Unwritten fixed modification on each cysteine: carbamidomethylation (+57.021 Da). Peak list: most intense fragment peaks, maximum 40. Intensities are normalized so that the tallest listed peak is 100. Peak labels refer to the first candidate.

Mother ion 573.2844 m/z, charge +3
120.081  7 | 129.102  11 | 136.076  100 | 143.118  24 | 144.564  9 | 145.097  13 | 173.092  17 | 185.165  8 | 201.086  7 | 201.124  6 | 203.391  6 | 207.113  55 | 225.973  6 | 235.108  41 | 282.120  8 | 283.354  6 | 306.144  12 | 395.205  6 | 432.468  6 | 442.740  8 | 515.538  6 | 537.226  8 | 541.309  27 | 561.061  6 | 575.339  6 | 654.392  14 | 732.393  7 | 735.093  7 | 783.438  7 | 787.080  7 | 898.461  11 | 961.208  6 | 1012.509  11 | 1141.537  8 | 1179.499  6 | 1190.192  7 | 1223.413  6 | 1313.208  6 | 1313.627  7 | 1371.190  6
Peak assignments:
- y1-H2O+, 129.10
- imm(Y), 136.08
- int. TA-CO, 145.10
- int. TA, 173.09
- int. AE, 201.09
- int. VT, 201.12
- a2+, 207.11
- b2+, 235.11
- int. GSH, 282.12
- b3+, 306.14
- int. IGSH, 395.21
- y5+, 541.31
- y6+, 654.39
- y7+, 783.44
- y8+, 898.46
- y9+, 1012.51
- y10+, 1141.54
- y12+, 1313.63
ID: YAAVTAENDEIGSHIK
Estimated probability: 99%
Modifications: none | Molecular formula: C74H116N20O27 | Mass error: -0.3 ppm | Explained intensity: 69% | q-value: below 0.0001

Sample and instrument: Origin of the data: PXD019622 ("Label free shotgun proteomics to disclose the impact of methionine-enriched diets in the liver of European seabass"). The sample was sourced from Dicentrarchus labrax. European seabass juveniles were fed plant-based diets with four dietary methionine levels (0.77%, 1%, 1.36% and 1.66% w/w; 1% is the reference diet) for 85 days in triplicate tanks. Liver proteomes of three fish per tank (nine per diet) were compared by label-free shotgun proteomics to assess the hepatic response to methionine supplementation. Sample details: material: liver; time: 85 days of feeding. Proteins were proteolysed with trypsin. Acquisition instrument: Q Exactive.